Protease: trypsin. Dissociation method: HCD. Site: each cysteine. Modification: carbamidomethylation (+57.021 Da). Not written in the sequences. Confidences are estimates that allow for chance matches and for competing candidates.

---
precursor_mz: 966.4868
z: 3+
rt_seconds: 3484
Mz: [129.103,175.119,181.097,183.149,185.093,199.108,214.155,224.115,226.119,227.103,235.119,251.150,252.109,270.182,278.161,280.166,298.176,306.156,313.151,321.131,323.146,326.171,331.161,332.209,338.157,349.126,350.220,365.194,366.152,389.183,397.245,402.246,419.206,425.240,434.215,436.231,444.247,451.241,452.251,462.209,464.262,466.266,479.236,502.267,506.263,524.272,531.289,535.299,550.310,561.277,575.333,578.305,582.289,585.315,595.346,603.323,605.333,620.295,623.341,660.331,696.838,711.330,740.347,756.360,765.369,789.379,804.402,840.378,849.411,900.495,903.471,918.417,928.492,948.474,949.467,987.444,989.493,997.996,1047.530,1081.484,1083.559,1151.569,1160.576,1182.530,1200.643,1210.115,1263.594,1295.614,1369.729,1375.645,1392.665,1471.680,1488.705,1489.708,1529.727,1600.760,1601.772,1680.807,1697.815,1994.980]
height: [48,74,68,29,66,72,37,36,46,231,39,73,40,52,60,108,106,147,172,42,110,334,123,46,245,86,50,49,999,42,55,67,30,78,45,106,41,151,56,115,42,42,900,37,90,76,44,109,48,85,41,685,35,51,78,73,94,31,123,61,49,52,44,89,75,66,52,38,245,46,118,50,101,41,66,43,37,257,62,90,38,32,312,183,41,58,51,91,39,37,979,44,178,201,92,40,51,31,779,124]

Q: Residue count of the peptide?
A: It contains 26 residues.

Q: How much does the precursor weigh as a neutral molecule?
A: Result 2896.439 Da; calc: (m/z − 1.00728) × 3.

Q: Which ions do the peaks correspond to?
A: 175.12 (y1+) | 402.25 (y4+) | 531.29 (y5+) | 660.33 (y6+) | 789.38 (y7+) | 918.42 (y8+) | 1081.48 (y9+) | 1182.53 (y10+) | 1295.61 (y11+) | 1392.67 (y12+) | 696.84 (y12++) | 1529.73 (y13+) | 765.37 (y13++) | 1600.76 (y14+) | 1697.82 (y15+) | 849.41 (y15++) | 949.47 (y17++) | 1994.98 (y18+) | 998.00 (y18++) | 1047.53 (y19++) | 1160.58 (y21++) | 1210.12 (y22++) | 366.15 (b3+) | 479.24 (b4+) | 578.31 (b5+) | 804.40 (b7+) | 903.47 (b8+) | 1200.64 (b11+) | 1375.65 (y12-NH3+) | 756.36 (y13-H2O++) | 1151.57 (y21-H2O++) | 349.13 (b3-NH3+) | 462.21 (b4-NH3+) | 561.28 (b5-NH3+) | 1083.56 (b10-H2O+) | 338.16 (a3+) | 451.24 (a4+) | 550.31 (a5+) | 181.10 (internal PT-H2O) | 199.11 (internal PT) | 224.12 (internal NH-CO) | 227.10 (internal PE) | 235.12 (internal HP) | 251.15 (internal HL) | 252.11 (internal NH) | 280.17 (internal VPT-H2O) | 298.18 (internal VPT) | 306.16 (internal PAH) | 326.17 (internal VPE) | 350.22 (internal HLV) | 365.19 (internal NHL) | 397.25 (internal VPTV) | 425.24 (internal VPEV) | 464.26 (internal NHLV) | 466.27 (internal PTVPA) | 524.27 (internal PEVPT) | 603.32 (internal PTVPAH) | 623.34 (internal PEVPTV) | 1601.77 (y14+ isotope)

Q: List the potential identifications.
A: (carb)-ANHLVPEVPTVPAHPLTYEEEEVAGR [secure, 99%]

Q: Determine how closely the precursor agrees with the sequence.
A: The calculated m/z equals 966.4858; accordingly, the error equals +1.0 ppm.